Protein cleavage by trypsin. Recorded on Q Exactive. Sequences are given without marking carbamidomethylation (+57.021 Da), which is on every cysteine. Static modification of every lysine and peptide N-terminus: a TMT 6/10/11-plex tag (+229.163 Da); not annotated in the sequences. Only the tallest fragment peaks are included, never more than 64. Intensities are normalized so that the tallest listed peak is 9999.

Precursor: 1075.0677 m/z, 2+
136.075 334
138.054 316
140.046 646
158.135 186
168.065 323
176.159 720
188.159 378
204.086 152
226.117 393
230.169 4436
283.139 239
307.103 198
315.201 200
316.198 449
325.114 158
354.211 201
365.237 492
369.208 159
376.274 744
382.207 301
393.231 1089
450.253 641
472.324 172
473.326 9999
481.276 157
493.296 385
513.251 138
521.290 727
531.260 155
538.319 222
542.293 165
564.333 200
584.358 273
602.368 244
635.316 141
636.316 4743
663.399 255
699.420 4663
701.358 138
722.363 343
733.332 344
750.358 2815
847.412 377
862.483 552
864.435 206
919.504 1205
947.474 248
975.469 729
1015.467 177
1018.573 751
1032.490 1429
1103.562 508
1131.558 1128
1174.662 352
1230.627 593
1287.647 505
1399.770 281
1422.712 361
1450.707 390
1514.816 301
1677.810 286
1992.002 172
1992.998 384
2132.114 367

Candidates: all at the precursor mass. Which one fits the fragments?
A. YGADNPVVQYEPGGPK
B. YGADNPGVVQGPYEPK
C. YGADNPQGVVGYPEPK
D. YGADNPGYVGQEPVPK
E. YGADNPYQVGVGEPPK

YGADNPQGVVGYPEPK, option C. Ion types: b and y; matched: 9 for A, 14 for B, 21 for C, 9 for D and 11 for E.

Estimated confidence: firm, 99%
Ions assigned:
136.08  immonium Y
226.12  internal-PQ
230.17  cleaved tag
283.14  internal-PQG
365.24  a1
376.27  y1
382.21  internal-PQGV
393.23  b1
450.25  b2
473.33  y2
481.28  internal-PQGVV
493.30  a3
521.29  b3
584.36  y3-H2O
602.37  y3
636.32  b4
699.42  y4
722.36  a5
733.33  b5-NH3
750.36  b5
847.41  b6
862.48  y5
919.50  y6
947.47  a7
975.47  b7
1015.47  b8-NH3
1018.57  y7
1032.49  b8
1103.56  a9
1131.56  b9
1174.66  y9
1230.63  b10
1287.65  b11
1399.77  y11
1422.71  a12
1450.71  b12